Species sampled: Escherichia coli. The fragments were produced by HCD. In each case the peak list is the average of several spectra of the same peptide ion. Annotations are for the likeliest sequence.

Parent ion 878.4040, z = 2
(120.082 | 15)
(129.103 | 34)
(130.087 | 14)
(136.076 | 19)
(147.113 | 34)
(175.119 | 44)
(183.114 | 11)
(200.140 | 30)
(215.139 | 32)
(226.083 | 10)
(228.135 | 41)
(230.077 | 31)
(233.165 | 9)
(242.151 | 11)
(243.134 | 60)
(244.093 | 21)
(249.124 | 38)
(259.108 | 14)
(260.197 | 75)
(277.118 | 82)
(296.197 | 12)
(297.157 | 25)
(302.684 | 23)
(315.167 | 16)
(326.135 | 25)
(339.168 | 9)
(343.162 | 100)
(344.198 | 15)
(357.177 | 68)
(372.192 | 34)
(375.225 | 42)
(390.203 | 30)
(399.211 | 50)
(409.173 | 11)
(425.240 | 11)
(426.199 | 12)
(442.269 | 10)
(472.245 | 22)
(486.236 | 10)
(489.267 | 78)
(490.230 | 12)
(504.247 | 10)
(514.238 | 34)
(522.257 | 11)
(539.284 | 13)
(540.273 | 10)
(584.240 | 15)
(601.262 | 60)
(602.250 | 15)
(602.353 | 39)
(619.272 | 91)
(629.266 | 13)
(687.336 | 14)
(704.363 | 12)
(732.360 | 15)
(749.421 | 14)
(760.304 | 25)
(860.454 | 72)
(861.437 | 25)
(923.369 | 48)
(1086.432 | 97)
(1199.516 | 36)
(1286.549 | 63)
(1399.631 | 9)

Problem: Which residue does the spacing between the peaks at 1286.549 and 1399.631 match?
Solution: Here the gap is 113.082, a match for leucine or isoleucine (L/I) with its residue mass of 113.084.

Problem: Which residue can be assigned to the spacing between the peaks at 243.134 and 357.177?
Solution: Measured gap 114.043 versus residue mass 114.043: a match to asparagine (N).

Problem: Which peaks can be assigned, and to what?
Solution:
175.119,y1
399.211,y3
514.238,y4
629.266,y5
760.304,y6
923.369,y7
1086.432,y8
1199.516,y9
1286.549,y10
1399.631,y11
243.134,b2
357.177,b3
339.168,b3-H2O
539.284,b5-H2O
540.273,b5-NH3
215.139,a2
297.157,int(NLS-H2O)
315.167,int(NLS)
136.076,imm(Y)

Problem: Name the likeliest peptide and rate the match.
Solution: LENLSIYYMDDSHR
How sure: 0.99
Other candidates: none

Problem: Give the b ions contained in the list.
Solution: b2 and b3.